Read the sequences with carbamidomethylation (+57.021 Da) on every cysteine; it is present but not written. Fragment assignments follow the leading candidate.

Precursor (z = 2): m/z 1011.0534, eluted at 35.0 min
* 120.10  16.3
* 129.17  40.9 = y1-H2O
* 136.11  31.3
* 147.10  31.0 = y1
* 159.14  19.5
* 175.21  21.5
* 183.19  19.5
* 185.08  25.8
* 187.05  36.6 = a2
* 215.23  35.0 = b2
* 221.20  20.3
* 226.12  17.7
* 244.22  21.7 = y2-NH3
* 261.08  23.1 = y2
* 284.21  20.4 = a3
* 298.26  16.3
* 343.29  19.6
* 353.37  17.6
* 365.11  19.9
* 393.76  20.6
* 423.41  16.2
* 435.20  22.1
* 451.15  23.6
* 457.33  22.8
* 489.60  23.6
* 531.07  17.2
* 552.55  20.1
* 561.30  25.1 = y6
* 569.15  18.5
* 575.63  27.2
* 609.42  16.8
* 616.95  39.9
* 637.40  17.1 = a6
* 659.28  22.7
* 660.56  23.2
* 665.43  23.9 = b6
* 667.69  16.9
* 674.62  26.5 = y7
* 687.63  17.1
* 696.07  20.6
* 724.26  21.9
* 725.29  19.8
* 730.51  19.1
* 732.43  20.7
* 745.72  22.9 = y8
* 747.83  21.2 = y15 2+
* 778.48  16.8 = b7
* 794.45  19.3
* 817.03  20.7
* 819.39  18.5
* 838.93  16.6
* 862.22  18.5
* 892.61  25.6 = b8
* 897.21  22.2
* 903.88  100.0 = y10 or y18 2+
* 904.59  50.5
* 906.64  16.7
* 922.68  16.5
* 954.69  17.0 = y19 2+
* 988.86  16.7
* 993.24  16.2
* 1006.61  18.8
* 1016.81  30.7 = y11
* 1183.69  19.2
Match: ITPSEHINIITGALAGTANK (0.99)
Modifications: none
Calculated monoisotopic mass: 2020.0953 Da
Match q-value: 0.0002
Source protein: Acetylglutamate kinase (argB, P57157)

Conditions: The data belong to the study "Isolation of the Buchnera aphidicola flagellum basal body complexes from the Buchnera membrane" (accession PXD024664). Source organism: Buchnera aphidicola str. APS (Acyrthosiphon pisum). The proteins underwent trypsin digestion. For these measurements the instrument was Orbitrap Fusion. Fragment tolerance: 0.5 m/z.